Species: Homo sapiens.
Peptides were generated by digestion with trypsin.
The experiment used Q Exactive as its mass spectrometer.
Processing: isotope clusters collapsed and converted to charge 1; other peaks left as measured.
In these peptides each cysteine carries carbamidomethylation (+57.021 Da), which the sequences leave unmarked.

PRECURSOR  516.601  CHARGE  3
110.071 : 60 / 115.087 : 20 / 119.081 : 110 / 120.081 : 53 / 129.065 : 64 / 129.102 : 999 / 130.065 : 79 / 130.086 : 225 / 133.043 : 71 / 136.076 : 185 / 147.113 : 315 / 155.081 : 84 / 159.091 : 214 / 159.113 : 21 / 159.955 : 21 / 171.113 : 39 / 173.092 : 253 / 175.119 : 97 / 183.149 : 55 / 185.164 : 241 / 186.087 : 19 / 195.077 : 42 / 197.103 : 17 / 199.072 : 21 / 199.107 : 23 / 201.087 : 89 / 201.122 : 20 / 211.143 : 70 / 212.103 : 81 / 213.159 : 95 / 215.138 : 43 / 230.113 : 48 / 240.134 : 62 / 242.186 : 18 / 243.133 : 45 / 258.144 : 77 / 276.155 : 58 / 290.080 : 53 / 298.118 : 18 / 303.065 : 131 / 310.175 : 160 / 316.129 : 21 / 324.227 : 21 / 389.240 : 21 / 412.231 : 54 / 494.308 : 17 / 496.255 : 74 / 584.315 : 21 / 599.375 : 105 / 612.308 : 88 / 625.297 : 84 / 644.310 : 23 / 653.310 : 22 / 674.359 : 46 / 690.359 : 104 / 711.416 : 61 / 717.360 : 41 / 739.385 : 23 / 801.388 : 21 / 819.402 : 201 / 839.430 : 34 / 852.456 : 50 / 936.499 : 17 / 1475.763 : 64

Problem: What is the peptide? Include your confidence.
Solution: {"AEGRPTPTIEWYK": "99%"}

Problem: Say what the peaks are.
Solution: y1+ +K 147.11, y2+ +Y 310.18, y3+ +W 496.26, y4+ +E 625.30, y6+ +TI 839.43, y11++ 674.36, b2+ +AE 201.09, b6+ 612.31, y1-H2O+ 129.10, y1-NH3+ 130.09, a2+ 173.09, a3+ 230.11, a6+ 584.32, int. GRPT 412.23, imm Y 136.08, imm W 159.09

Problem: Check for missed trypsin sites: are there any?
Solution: No.

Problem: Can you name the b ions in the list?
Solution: b2 and b6.

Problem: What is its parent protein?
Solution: Roundabout homolog 1 (ROBO1, Q9Y6N7), residues 91 to 103 (other genes whose proteins hold it: 1).